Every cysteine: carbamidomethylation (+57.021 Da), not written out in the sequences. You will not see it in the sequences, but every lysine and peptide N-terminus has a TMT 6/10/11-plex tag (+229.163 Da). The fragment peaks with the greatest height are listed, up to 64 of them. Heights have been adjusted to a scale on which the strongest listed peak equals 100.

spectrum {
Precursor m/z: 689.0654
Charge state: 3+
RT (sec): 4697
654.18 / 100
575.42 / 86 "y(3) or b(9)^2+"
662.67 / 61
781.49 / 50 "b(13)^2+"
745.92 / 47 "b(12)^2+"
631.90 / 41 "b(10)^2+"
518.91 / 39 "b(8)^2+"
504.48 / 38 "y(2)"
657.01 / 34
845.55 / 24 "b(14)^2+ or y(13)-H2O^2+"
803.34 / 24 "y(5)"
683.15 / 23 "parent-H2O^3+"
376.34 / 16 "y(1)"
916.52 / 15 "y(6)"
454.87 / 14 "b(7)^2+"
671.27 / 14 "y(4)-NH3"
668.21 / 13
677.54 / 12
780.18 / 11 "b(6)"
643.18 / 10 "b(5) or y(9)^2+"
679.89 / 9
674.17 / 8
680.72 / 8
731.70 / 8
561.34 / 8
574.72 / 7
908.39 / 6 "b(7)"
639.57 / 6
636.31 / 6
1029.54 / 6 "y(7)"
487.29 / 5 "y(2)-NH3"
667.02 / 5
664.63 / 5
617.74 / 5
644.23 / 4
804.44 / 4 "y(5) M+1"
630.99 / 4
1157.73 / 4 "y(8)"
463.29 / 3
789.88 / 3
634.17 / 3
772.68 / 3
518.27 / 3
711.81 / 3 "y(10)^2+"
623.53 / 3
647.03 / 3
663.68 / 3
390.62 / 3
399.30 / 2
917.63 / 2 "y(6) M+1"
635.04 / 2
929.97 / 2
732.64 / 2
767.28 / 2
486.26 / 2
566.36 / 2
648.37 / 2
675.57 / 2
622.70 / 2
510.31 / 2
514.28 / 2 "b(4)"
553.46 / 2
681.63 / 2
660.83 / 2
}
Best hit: AGGVEHQQLLDLAQK
Reliability: secure
Other contenders: -
Modified residues: only the fixed ones | Chemical formula: C85[13C]8H155N23[15N]2O27 | Error: +0.5 ppm | Share of listed intensity explained: 57% | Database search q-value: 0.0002 | Protein match: Cytochrome b-c1 complex subunit 1, mitochondrial (Uqcrc1, Q9CZ13) | Position in protein: 234-248 | Species: Mus musculus | Termini: one end was not made by the enzyme

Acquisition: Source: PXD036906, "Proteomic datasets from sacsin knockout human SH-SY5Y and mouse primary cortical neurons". Species sampled: Mus musculus. The digestion used trypsin. Ions fragmented via CID. Fragment m/z values are accurate only to about 0.5.